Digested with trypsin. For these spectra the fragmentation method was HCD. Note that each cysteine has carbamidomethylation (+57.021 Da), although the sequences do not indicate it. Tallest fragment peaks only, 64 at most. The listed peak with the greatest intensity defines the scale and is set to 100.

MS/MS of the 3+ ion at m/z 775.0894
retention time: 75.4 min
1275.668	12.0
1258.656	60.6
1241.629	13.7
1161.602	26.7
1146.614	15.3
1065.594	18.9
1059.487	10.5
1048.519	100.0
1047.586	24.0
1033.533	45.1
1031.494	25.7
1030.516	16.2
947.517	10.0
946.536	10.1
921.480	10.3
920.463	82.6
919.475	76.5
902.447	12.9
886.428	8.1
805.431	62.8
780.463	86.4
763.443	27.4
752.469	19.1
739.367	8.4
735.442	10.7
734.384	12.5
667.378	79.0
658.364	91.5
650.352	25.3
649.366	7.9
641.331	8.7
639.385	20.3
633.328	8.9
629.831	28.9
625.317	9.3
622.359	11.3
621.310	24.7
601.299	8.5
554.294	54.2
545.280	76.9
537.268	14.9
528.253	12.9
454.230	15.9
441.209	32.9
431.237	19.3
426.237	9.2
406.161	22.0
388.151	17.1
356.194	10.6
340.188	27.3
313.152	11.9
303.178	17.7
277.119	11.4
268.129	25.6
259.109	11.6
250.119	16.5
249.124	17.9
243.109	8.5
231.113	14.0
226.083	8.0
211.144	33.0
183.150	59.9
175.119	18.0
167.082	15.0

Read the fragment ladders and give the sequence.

The 3+ precursor at m/z 775.0894 corresponds to a neutral mass of 2322.246 Da.

y series, reading in from the C-terminus, initial value water plus a proton (19.018):
y1 175.119: +156.101 = R
y2 303.178: +128.059 = Q
y3 431.237: +128.059 = Q
y4 545.280: +114.043 = N
y5 658.364: +113.084 = L/I
y6 805.431: +147.067 = F
y7 919.475: +114.044 = N
y8 1048.519: +129.044 = E
y9 1161.602: +113.083 = L/I
y10 1258.656: +97.054 = P
Taking the last y ion from MH+ leaves 1064.60 = an unresolved gap

b ladder, starting at 1.007 for a proton, read from the N-terminus:
b2 211.144: +210.137 = possibly L/I + P
b4 426.237: +215.093 = possibly N + T, or Q + S
b5 554.294: +128.057 = Q
b6 667.378: +113.084 = L/I
b7 780.463: +113.085 = L/I
b ion 1065.594: +285.131 = possibly E + R, or V + W

These steps get as far as <210.137><215.093>QLL<285.131>PLENFLNQQR, leaving the gaps open. Each L may be isoleucine.

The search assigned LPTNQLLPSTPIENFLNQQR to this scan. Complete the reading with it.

The gap of 210.137 is LP, calculated 210.137.
The gap of 215.093 is TN, calculated 215.091.
The gap of 285.131 is PST, calculated 285.132.
Total: 2322.233 Da calculated, 2322.246 Da from the precursor.

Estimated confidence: 99%
Marked peaks: y1 175.119, y2 303.178, y3 431.237, y4 545.280, y5 658.364, y6 805.431, y7 919.475, y8 1048.519, y9 1161.602, y10 1258.656, y10^2 629.831, b2 211.144, b4 426.237, b5 554.294, b6 667.378, b7 780.463, b10 1065.594, y4-NH3 528.253, y5-NH3 641.331, y7-NH3 902.447, y8-H2O 1030.516, y8-NH3 1031.494, y10-NH3 1241.629, b5-NH3 537.268, b6-H2O 649.366, b6-NH3 650.352, b7-NH3 763.443, b9-H2O 946.536, b9-NH3 947.517, b10-H2O 1047.586, a2 183.150, a6 639.385, a7 752.469, internal-NQ 243.109, internal-PTN 313.152, internal-PIE 340.188, internal-NQL 356.194, internal-PTNQ 441.209, internal-PIEN 454.230, internal-PIENF 601.299, internal-PSTPIE 625.317